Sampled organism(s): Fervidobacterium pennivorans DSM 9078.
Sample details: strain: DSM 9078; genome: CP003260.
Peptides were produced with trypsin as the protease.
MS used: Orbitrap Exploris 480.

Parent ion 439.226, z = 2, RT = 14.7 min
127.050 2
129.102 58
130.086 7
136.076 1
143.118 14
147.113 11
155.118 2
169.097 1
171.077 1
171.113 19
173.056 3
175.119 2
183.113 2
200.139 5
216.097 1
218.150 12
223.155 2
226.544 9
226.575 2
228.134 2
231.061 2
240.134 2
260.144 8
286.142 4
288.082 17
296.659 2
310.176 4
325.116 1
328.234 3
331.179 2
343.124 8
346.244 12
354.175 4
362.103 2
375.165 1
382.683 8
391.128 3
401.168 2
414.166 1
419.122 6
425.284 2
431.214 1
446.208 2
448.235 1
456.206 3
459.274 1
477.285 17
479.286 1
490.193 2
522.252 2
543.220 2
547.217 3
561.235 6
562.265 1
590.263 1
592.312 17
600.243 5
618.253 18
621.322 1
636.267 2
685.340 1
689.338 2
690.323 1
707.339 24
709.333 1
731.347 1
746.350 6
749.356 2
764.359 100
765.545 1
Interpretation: LGDDMKAK
Match confidence: very high, 99%
Next best: n/a
PTMs: none
Formula: C36H64N10O13S
Matched intensity: 77%
From protein: Ferredoxin (Ferpe_0002, H9U9H2)
Residues: 26-33
Residues whose order the peaks leave open: none
Interpreted peaks: 129.102 (y1-H2O), 130.086 (y1-NH3), 143.118 (a2), 147.113 (y1), 171.113 (b2), 173.056 (int GD), 200.139 (y2-H2O), 218.150 (y2), 231.061 (int DD), 260.144 (int MK), 286.142 (b3), 288.082 (int GDD), 296.659 (y5(2+)), 328.234 (y3-H2O), 331.179 (int MKA), 346.244 (y3), 354.175 (y6(2+)), 362.103 (int DDM), 382.683 (y7(2+)), 401.168 (b4), 419.122 (int GDDM), 446.208 (int DMKA), 459.274 (y4-H2O), 477.285 (y4), 490.193 (int DDMK), 592.312 (y5), 707.339 (y6), 746.350 (y7-H2O), 764.359 (y7)